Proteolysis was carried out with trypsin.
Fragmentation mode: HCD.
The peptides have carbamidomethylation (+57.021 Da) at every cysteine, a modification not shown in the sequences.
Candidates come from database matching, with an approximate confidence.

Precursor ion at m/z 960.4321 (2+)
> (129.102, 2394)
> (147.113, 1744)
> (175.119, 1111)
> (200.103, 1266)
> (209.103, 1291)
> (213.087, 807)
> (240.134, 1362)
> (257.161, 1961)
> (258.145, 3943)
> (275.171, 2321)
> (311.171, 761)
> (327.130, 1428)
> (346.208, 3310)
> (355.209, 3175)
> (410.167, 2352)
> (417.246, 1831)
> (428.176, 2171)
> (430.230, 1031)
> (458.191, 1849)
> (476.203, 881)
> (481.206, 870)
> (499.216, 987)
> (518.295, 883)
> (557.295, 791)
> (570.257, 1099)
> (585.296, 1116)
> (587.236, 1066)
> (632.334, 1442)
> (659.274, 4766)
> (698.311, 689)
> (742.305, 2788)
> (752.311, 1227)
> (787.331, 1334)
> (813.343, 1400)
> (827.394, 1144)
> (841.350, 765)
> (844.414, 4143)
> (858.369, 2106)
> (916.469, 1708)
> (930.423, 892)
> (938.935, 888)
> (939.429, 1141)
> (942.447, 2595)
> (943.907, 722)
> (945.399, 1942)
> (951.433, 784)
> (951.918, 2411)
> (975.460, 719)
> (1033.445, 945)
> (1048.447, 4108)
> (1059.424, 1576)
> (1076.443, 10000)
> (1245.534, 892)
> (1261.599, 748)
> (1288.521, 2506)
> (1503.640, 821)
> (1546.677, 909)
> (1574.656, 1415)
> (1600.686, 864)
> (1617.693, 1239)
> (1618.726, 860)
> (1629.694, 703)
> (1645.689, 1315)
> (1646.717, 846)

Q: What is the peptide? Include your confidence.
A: (+43.01)-ERNTDQASMPDNTAAQK
Posterior probability: 99%

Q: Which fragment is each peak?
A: y1 (147.113), y2 (275.171), y3 (346.208), y4 (417.246), y5 (518.295), y6 (632.334), y8 (844.414), y9 (975.460), y12 (1261.599), b5 (659.274), b6 (787.331), b7 (858.369), b8 (945.399), b9 (1076.443), b11 (1288.521), b13^2 (752.311), b14 (1574.656), b15 (1645.689), y1-H2O (129.102), y2-H2O (257.161), y2-NH3 (258.145), y8-NH3 (827.394), b7-NH3 (841.350), b9-NH3 (1059.424), a9 (1048.447), a15 (1617.693), prec-H2O^2 (951.433), prec-NH3^2 (951.918), int. QA (200.103), int. PD (213.087), int. PDN (327.130), int. PDNT (428.176), int. PDNTA (499.216)

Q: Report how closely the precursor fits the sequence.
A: Against the calculated m/z of 960.4292, the error is +3.0 ppm.